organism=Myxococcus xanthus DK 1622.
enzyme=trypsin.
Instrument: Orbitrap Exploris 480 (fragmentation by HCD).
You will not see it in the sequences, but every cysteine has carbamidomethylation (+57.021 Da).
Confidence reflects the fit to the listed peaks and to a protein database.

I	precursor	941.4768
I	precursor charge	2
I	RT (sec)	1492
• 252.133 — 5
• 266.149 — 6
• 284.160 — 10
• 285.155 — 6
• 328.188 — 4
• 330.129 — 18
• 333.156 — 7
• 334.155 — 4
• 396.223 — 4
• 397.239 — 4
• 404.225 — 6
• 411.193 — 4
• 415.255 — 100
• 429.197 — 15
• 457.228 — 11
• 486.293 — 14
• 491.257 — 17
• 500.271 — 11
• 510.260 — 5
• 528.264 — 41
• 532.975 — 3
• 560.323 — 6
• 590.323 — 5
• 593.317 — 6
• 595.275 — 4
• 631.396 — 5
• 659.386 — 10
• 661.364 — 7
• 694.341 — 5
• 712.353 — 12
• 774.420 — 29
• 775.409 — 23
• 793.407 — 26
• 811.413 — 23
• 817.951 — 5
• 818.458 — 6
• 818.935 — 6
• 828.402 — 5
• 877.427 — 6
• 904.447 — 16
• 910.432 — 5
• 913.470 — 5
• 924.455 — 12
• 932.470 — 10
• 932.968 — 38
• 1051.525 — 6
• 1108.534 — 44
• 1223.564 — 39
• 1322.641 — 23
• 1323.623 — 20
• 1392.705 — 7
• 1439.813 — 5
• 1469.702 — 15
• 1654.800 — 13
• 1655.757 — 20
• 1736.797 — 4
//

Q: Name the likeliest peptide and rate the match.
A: KVGQFVDGFENAVSGTAR (0.99)

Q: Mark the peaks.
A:
- int VGQ, 285.155
- int GQF, 333.156
- b4-NH3, 396.223
- y4, 404.225
- y5, 491.257
- b5, 560.323
- y6, 590.323
- a6, 631.396
- b6, 659.386
- y7, 661.364
- b7, 774.420
- y8, 775.409
- y17++, 877.427
- y9, 904.447
- prec-H2O++, 932.470
- prec-NH3++, 932.968
- y10, 1051.525
- y11, 1108.534
- y12, 1223.564
- y13, 1322.641
- y14, 1469.702
- y16, 1654.800
- y17-NH3, 1736.797

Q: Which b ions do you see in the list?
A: b5, b6 and b7.

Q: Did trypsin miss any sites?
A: The missed-cleavage count is 1, with no cut after K1.

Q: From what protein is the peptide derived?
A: DUF676 domain-containing protein (MXAN_2037, Q1DAQ6), residues 46 to 63.